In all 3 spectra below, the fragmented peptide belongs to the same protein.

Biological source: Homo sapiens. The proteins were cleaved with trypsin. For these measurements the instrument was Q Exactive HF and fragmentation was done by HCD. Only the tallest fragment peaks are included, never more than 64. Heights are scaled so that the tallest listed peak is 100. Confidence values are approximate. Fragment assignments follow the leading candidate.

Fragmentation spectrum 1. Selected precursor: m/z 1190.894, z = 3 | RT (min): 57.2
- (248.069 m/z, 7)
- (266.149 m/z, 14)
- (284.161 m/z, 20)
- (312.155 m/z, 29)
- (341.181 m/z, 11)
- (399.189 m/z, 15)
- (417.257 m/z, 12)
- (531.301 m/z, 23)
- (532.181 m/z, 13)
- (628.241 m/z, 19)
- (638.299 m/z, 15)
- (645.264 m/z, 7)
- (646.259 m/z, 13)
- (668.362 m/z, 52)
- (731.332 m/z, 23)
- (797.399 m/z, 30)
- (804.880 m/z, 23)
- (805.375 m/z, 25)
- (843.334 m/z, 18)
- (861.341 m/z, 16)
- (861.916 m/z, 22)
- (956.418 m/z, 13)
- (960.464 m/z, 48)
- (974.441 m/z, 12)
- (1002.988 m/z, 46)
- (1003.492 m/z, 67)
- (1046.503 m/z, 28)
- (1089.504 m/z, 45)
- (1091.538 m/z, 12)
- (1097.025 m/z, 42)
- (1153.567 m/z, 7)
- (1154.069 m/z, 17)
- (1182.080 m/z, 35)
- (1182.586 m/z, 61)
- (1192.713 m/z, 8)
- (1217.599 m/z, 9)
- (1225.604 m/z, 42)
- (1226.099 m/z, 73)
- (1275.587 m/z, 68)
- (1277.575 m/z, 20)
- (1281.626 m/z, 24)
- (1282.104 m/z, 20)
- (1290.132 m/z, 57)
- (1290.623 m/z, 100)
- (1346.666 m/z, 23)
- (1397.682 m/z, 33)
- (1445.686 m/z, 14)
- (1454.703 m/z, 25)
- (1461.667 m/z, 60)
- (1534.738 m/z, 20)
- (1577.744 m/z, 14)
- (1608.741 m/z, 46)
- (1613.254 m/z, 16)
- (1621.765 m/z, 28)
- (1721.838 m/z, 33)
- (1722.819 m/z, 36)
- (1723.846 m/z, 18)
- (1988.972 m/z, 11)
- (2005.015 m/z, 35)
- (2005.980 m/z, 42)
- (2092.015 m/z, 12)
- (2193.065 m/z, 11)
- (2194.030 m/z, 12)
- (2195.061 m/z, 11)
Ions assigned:
- 417.257: y3 +NRK
- 531.301: y4 +N
- 266.149: y4++
- 668.362: y5 +H
- 797.399: y6 +E
- 960.464: y7 +Y
- 1089.504: y8 +E
- 1275.587: y9 +W
- 638.299: y9++
- 1461.667: y10 +W
- 731.332: y10++
- 1608.741: y11 +F
- 804.880: y11++
- 1721.838: y12 +L
- 1002.988: y15++ +PSV
- 2092.015: y16 +S
- 1046.503: y16++
- 2193.065: y17 +T
- 1097.025: y17++
- 1153.567: y18++ +I
- 1182.080: y19++ +G
- 1225.604: y20++ +S
- 1290.132: y21++ +E
- 1346.666: y22++ +I
- 1577.744: y26++
- 1281.626: y21-NH3++
- 1445.686: y24-NH3++
- 312.155: b3-H2O
- 399.189: b4-H2O
- 646.259: b6-H2O
- 861.341: b8-H2O
- 974.441: b9-H2O
- 248.069: int SC(cam)
- 284.161: int PSV
- 805.375: y11++ 13C
- 1003.492: y15++ 13C
- 1154.069: y18++ 13C
- 1182.586: y19++ 13C
- 1226.099: y20++ 13C
- 1290.623: y21++ 13C
Proposed peptide: ESISSC(cam)NTIESGITSPSVLFWWEYEHNNRK
Probability: 99%

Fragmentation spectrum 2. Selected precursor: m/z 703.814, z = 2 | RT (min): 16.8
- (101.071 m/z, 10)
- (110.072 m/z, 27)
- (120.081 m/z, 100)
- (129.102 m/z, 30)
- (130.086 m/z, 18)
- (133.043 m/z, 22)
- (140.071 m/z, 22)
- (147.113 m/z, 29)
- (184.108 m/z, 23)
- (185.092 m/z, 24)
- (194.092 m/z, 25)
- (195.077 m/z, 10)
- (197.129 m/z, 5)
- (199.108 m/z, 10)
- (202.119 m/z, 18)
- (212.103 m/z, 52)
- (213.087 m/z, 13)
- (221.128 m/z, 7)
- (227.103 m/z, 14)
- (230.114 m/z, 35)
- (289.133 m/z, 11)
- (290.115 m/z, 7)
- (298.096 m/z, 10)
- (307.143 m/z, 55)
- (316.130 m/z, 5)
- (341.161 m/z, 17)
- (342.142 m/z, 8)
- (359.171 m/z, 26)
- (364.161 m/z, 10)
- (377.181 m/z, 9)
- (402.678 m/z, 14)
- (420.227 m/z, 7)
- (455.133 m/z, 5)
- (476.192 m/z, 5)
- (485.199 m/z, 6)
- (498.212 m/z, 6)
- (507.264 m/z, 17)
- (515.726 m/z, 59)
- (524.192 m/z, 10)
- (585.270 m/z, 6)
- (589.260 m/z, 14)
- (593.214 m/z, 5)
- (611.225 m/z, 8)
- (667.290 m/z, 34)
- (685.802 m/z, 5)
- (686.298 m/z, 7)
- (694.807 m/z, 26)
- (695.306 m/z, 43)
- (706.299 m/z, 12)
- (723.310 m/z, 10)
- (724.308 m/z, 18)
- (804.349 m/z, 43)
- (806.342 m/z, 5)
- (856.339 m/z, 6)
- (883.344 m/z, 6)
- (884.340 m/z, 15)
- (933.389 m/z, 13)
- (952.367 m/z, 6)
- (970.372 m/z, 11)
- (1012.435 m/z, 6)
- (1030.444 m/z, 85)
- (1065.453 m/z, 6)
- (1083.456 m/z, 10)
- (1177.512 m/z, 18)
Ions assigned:
- 147.113: y1 +K
- 307.143: y2 +C(cam)
- 420.227: y3 +L
- 507.264: y4 +S
- 667.290: y5 +C(cam)
- 804.349: y6 +H
- 402.678: y6++
- 933.389: y7 +E
- 1030.444: y8 +P
- 515.726: y8++
- 1177.512: y9 +F
- 589.260: y9++
- 230.114: b2 +QT
- 377.181: b3 +F
- 129.102: y1-H2O
- 130.086: y1-NH3
- 289.133: y2-H2O
- 290.115: y2-NH3
- 1012.435: y8-H2O
- 212.103: b2-H2O
- 213.087: b2-NH3
- 359.171: b3-H2O
- 585.270: b5-H2O
- 723.310: b6-NH3
- 883.344: b7-NH3
- 970.372: b8-NH3
- 485.199: b8-H2O++
- 1083.456: b9-NH3
- 101.071: a1
- 202.119: a2
- 694.807: precursor-H2O++
- 695.306: precursor-NH3++
- 199.108: int PE-CO
- 227.103: int PE
- 298.096: int HC(cam)
- 364.161: int PEH
- 498.212: int HC(cam)SL
- 524.192: int PEHC(cam)
- 611.225: int PEHC(cam)S
- 724.308: int PEHC(cam)SL
- 110.072: imm(H)
- 120.081: imm(F)
- 133.043: imm(C(cam))
Proposed peptide: QTFPEHC(cam)SLC(cam)K
Probability: 99%

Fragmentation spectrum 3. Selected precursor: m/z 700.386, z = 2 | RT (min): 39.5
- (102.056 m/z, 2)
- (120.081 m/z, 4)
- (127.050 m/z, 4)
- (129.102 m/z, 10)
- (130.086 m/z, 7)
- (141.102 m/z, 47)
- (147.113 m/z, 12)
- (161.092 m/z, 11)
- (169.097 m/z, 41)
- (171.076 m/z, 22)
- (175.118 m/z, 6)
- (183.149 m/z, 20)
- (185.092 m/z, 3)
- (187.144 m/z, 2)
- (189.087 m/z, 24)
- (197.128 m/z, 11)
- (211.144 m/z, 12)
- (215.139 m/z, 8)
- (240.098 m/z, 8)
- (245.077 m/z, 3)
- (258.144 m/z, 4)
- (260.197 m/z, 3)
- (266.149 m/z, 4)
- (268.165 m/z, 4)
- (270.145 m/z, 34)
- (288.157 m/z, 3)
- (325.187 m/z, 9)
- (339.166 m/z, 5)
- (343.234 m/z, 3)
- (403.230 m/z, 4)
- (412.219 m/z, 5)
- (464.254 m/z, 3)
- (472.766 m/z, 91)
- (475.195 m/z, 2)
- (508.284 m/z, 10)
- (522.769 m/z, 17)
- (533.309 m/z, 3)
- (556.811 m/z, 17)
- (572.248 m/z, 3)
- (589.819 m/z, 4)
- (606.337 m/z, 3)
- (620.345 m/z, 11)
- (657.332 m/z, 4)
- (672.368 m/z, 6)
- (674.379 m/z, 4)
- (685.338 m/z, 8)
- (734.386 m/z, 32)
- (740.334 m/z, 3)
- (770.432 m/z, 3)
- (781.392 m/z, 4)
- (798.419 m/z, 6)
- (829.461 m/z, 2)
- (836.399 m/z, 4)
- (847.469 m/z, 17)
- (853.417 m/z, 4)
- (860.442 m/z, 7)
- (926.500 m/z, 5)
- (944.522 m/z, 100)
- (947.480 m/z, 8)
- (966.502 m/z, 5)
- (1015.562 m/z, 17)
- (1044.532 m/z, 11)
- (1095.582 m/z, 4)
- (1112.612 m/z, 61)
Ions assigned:
- 147.113: y1 +K
- 260.197: y2 +L
- 533.309: y4 +C(cam)L
- 620.345: y5 +S
- 734.386: y6 +N
- 847.469: y7 +L
- 944.522: y8 +P
- 472.766: y8++
- 1015.562: y9 +A
- 508.284: y9++
- 1112.612: y10 +P
- 556.811: y10++
- 606.337: y11++ +V
- 189.087: b2 +TS
- 288.157: b3 +V
- 129.102: y1-H2O
- 130.086: y1-NH3
- 829.461: y7-H2O
- 464.254: y8-NH3++
- 1095.582: y10-NH3
- 171.076: b2-H2O
- 270.145: b3-H2O
- 161.092: a2
- 141.102: int PA-CO
- 169.097: int PA
- 183.149: int PL-CO
- 197.128: int VP
- 211.144: int PL
- 266.149: int PAP
- 268.165: int VPA
- 325.187: int PLN
- 412.219: int PLNS
- 475.195: int LNSC(cam)
- 572.248: int PLNSC(cam)
- 685.338: int PLNSC(cam)L
Proposed peptide: TSVPAPLNSC(cam)LLK
Probability: 99%

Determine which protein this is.
General transcription factor 3C polypeptide 4 (GTF3C4, Q9UKN8).

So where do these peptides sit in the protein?
TSVPAPLNSCLLK (107-119), ESISSCNTIESGITSPSVLFWWEYEHNNRK (298-327), QTFPEHCSLCK (741-751).

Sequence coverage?
A total of 54 of 822 residues (7%).